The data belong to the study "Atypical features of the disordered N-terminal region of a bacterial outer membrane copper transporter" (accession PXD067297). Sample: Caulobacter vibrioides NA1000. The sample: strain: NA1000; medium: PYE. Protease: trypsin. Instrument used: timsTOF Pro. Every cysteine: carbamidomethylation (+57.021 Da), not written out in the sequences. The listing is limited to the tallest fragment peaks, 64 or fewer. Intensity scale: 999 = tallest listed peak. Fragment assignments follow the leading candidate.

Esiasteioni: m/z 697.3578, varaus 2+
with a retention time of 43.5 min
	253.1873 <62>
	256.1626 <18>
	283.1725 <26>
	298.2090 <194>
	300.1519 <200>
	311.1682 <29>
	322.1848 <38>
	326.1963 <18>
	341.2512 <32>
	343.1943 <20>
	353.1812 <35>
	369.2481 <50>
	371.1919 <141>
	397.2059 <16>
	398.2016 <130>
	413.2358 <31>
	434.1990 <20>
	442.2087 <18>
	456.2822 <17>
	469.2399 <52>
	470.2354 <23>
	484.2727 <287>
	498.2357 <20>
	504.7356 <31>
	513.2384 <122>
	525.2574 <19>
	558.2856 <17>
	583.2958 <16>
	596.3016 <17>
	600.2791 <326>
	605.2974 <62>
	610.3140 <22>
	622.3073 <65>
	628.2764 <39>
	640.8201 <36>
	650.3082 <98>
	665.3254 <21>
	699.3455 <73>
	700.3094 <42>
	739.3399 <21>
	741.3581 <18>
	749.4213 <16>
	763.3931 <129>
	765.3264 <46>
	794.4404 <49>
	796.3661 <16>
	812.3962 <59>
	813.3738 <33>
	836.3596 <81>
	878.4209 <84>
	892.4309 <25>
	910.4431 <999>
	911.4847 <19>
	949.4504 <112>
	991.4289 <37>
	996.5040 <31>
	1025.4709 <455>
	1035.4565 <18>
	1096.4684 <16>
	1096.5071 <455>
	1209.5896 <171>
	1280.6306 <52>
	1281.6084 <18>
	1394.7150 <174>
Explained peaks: [(398.2016, "y(3)"), (469.2399, "y(4)"), (600.2791, "y(5)"), (699.3455, "y(6)"), (910.4431, "y(8)"), (1025.4709, "y(9)"), (513.2384, "y(9)(2+)"), (1096.5071, "y(10)"), (1209.5896, "y(11)"), (605.2974, "y(11)(2+)"), (1280.6306, "y(12)"), (640.8201, "y(12)(2+)"), (298.2090, "b(3)"), (369.2481, "b(4)"), (484.2727, "b(5)"), (794.4404, "b(8)"), (996.5040, "b(10)"), (796.3661, "y(7)-NH3"), (892.4309, "y(8)-H2O"), (558.2856, "b(11)-H2O(2+)"), (341.2512, "a(4)"), (456.2822, "a(5)"), (256.1626, "ALA internal"), (300.1519, "LAD internal"), (311.1682, "PNV internal"), (322.1848, "AHL internal"), (371.1919, "ALAD internal"), (397.2059, "LADP internal"), (442.2087, "PNVM internal"), (650.3082, "PNVMAH internal")]
Sequence: IALADPNVMAHLE
Est. probability: 99%
Intensity explained: 75%; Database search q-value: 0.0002; Species: Caulobacter vibrioides; Peptide ends: one end was not made by the enzyme